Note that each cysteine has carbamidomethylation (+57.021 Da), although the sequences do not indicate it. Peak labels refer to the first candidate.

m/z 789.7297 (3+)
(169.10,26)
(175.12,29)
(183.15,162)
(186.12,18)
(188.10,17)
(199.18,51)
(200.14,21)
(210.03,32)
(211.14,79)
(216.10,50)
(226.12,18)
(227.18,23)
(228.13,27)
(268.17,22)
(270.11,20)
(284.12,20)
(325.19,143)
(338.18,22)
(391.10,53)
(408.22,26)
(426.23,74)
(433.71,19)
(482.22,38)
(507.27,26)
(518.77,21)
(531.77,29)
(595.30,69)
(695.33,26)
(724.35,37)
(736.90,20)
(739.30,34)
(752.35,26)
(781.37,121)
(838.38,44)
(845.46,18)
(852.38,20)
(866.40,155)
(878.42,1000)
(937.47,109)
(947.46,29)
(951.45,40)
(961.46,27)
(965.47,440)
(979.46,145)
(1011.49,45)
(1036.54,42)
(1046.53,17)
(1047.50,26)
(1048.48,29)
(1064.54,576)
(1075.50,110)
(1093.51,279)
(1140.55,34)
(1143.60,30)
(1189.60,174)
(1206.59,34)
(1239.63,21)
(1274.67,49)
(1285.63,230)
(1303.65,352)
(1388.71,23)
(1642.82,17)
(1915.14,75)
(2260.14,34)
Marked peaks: 175.12 y1; 183.15 int(PI-CO); 188.10 int(NT-CO); 199.18 a2; 200.14 int(IN-CO); 211.14 int(PI); 216.10 int(NT); 227.18 b2; 228.13 int(IN); 284.12 int(PGE); 325.19 int(PIN); 426.23 int(PINT); 433.71 b8^2+; 482.22 y3; 595.30 y4; 695.33 b6; 724.35 y5; 752.35 b7; 781.37 y6; 866.40 b8; 878.42 y7; 937.47 a9; 947.46 b9-H2O; 961.46 y8-H2O; 965.47 b9; 979.46 y8; 1036.54 a10; 1046.53 b10-H2O; 1047.50 b10-NH3; 1064.54 b10; 1075.50 y9-H2O; 1093.51 y9; 1206.59 y10; 1274.67 b12; 1285.63 y11-H2O; 1303.65 y11; 1388.71 b13
Peptide call: IIDSEHGNVVPINTPGEICFR
ID confidence: 99%
Modifications: only the fixed ones
Elemental formula: C103H163N29O33S
Monoisotopic mass: 2366.1689 Da
Bond coverage: 15 of 20
Neutral mass: 2366.167 Da
Order not fixed by the main ion series: D3-H6, C19-F20

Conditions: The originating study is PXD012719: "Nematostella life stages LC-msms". organism=Nematostella vectensis. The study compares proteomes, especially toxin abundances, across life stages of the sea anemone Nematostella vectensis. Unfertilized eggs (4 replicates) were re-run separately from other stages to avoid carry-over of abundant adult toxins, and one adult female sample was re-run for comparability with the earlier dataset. The protease used was trypsin. Instrument | Q Exactive. Multiply charged fragments may be listed at their singly charged m/z, since the data were charge-deconvoluted.